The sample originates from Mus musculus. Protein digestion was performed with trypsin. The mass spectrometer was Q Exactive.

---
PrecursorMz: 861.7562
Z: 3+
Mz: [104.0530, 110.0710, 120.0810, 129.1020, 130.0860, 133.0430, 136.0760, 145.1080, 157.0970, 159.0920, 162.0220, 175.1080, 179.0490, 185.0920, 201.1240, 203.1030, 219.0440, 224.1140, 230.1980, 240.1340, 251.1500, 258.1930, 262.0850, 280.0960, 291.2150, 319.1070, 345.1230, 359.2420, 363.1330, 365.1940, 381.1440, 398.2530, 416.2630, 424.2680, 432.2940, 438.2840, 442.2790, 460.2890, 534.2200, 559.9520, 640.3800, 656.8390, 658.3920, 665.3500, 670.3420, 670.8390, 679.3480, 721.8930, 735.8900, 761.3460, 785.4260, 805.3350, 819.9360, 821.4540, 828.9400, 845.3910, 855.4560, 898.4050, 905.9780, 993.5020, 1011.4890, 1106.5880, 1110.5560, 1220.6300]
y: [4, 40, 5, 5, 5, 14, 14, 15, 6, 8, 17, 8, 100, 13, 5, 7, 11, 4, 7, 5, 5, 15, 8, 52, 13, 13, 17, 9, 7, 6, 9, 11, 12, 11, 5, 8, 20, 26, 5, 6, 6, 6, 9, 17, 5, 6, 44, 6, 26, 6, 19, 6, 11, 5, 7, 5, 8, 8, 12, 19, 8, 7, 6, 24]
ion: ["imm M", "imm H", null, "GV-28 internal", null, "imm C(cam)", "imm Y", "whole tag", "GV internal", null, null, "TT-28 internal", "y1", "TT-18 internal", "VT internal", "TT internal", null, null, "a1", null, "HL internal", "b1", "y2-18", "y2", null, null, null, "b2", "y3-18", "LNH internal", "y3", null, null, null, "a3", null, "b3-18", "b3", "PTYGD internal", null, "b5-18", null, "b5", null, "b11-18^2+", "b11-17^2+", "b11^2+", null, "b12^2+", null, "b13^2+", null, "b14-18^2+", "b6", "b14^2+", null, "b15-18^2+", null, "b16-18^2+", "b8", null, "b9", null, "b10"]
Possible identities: {"[+144.1021]-LTTPTYGDLNHLVSATMSGVTTC[+57.0215]": "99%"}
PTMs: an iTRAQ 4-plex tag on the N-terminus and carbamidomethylation on C23 | Chemical formula: C107[13C]3H179N28[15N]O38S2 | Precursor error: -0.4 ppm | Neutral mass: 2582.247 Da | Cleavage: one end was not made by the enzyme | Order taken from the database: P4-T5, G7-D8, A15-V20